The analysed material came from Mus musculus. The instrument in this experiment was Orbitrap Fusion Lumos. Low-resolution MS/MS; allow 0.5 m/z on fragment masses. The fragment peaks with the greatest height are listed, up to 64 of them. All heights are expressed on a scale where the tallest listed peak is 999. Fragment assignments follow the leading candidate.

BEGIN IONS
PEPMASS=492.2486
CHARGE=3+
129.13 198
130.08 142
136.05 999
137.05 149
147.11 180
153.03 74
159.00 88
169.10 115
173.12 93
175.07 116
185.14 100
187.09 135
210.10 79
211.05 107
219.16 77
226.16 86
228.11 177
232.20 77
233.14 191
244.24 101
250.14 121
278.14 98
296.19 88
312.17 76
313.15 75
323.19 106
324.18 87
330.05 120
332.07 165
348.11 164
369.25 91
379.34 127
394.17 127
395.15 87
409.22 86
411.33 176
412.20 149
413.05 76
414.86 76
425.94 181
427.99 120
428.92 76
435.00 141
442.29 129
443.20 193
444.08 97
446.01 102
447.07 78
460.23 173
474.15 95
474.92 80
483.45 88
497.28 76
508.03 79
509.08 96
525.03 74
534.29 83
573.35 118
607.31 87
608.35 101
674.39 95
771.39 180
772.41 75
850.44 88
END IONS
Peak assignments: 147.11 [y(1)] | 332.07 [y(3)] | 460.23 [y(4)] | 573.35 [y(5)] | 674.39 [y(6)] | 771.39 [y(7)] | 435.00 [y(8)^2+] | 483.45 [y(9)^2+] | 228.11 [b(2)] | 607.31 [b(5)] | 129.13 [y(1)-18] | 525.03 [y(10)-98^2+] | 210.10 [b(2)-18] | 211.05 [b(2)-17] | 312.17 [b(3)-17] | 772.41 [y(7) M+1]
Proposed sequence: VQTT[Phospho]PPPTIQGQK [0.80]; or VQT[Phospho]TPPPTIQGQK [0.15]
Same sequence; the site is what is uncertain.
From protein: AP2-associated protein kinase 1 (Aak1, Q3UHJ0)